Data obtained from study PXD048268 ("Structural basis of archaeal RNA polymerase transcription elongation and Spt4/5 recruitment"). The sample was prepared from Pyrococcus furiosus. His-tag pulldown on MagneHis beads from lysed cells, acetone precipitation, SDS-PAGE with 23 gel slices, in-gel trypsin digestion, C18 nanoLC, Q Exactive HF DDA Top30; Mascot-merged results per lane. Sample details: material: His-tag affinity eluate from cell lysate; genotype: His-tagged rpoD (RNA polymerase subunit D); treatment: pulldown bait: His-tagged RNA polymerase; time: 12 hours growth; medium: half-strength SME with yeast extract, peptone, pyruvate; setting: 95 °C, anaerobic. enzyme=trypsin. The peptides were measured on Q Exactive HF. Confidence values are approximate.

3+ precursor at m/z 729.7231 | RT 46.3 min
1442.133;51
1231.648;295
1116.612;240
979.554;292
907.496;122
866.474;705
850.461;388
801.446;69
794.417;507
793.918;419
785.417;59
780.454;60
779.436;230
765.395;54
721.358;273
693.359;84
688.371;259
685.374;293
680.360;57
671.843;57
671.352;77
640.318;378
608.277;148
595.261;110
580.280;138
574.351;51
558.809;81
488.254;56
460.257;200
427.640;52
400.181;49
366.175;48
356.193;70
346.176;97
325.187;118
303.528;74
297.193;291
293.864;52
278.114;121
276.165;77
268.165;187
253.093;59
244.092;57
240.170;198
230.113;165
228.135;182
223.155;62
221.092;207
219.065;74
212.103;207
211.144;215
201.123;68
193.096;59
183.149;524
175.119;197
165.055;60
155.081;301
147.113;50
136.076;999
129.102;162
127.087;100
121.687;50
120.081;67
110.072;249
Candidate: YGGPIIGGIQDHISGGYLLTR (confidence 0.99)
Modifications: none
Molecular formula: C99H155N27O29
Monoisotopic mass: 2186.1484 Da
Share of listed intensity explained: 69%
Backbone bonds with an ion: 13 of 20
Assignments:
110.07  imm. H
127.09  internal GP-CO
136.08  imm. Y
155.08  internal GP
175.12  y1
183.15  internal PI-CO
193.10  a2
201.12  internal IS
211.14  internal PI
212.10  internal GGP
221.09  b2
228.14  internal IGG
244.09  internal QD
253.09  internal DH
268.17  internal GPI
276.17  y2
278.11  b3
325.19  internal GGPI
356.19  internal GGIQ
366.18  internal DHI
460.26  a5
488.25  b5
558.81  y10++
671.35  y12-H2O++
671.84  y12-NH3++
680.36  y12++
765.40  y14++
779.44  y7
785.42  y15-NH3++
793.92  y15++
794.42  y15++ isotope
850.46  y16++
866.47  y8
979.55  y9
1116.61  y10
1231.65  y11